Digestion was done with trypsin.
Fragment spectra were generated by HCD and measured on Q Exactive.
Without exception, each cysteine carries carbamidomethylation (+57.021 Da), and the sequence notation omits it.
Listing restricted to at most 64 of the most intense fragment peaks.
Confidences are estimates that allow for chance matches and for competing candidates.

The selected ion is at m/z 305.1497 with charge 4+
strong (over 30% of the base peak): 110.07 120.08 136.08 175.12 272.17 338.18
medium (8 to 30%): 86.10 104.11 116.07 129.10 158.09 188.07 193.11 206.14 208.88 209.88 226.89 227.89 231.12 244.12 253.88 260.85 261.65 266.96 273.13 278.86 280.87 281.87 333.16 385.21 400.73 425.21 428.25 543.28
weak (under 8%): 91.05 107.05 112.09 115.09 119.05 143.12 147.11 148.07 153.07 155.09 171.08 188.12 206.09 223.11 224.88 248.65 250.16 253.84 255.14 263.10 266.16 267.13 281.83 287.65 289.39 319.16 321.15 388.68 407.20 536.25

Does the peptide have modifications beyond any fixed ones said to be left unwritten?
No, there is none to report.

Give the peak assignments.
y1 +R	175.12
y2 +Y	338.18
y3 +S	425.21
b2 +HK	266.16
b5 2+ +HFD	333.16
y1-NH3	158.09
y2-NH3	321.15
y3-H2O	407.20
y4-NH3	536.25
b3-H2O	385.21
b3-H2O 2+	193.11
b6-NH3 2+	388.68
internal FD	263.10
Imm-H	110.07
Imm-R-NH3	112.09
Imm-F	120.08
Imm-Y	136.08

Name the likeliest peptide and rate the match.
1. HKHFDQSYR 0.99

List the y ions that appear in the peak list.
y1, y2 and y3.

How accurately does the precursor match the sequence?
Calculated m/z 305.1507 implies an error of -3.3 ppm.